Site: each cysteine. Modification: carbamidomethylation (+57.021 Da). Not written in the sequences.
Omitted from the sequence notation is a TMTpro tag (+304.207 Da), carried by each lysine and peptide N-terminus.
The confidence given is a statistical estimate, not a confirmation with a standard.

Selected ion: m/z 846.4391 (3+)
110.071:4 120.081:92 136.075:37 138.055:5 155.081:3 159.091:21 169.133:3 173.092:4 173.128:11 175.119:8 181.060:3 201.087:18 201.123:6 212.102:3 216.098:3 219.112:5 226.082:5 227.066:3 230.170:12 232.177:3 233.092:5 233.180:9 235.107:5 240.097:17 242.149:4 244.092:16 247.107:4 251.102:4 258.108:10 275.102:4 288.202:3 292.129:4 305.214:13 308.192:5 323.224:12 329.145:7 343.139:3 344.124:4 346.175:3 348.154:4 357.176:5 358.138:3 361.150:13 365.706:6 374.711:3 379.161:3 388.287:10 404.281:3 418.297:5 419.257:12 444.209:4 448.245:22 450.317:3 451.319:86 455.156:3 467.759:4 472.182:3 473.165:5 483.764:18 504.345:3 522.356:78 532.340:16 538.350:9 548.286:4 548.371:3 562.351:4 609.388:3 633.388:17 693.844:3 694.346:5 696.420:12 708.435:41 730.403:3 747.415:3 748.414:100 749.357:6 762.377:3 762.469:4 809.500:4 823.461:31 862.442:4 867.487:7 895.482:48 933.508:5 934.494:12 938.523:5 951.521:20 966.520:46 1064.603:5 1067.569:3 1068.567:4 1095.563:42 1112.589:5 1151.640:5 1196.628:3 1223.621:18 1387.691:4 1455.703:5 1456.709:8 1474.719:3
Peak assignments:
- y1, 451.32
- y2, 522.36
- y3, 708.44
- y4, 823.46
- y5, 951.52
- y6, 1064.60
- y7, 1151.64
- b1, 419.26
- b2, 532.34
- b3, 633.39
- b4, 748.41
- b5, 895.48
- b6, 966.52
- b7, 1095.56
- b8, 1223.62
- y5-18, 933.51
- y5-17, 934.49
- b4-18, 730.40
- b10-18, 1455.70
- a2, 504.35
- a5, 867.49
- a6, 938.52
- a7, 1067.57
- internal AE-28, 173.09
- internal SI-28, 173.13
- internal AE, 201.09
- internal SI, 201.12
- internal QD-28, 216.10
- internal FA, 219.11
- internal YS-18, 233.09
- internal EQ-18, 240.10
- internal IQ, 242.15
- internal QD, 244.09
- internal YS, 251.10
- internal EQ, 258.11
- internal QY, 292.13
- internal AEQ, 329.15
- internal FAE, 348.15
- internal IQD, 357.18
- internal QYS-18, 361.15
- internal QYS, 379.16
- internal SIQD, 444.21
- imm. F, 120.08
- imm. Y, 136.08
- imm. W, 159.09
- whole tag, 305.21
- a7 M+1, 1068.57
- b10-18 M+1, 1456.71
Best candidate: NLTDFAEQYSIQDWAK
Confidence in the match: 99%
Modified residues: only the fixed ones
Chemical formula: C103[13C]14H175N23[15N]4O35
Share of listed intensity explained: 77%
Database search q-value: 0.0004

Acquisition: Sample: Homo sapiens. The protease here was trypsin. Measured on Orbitrap Exploris 480 (HCD).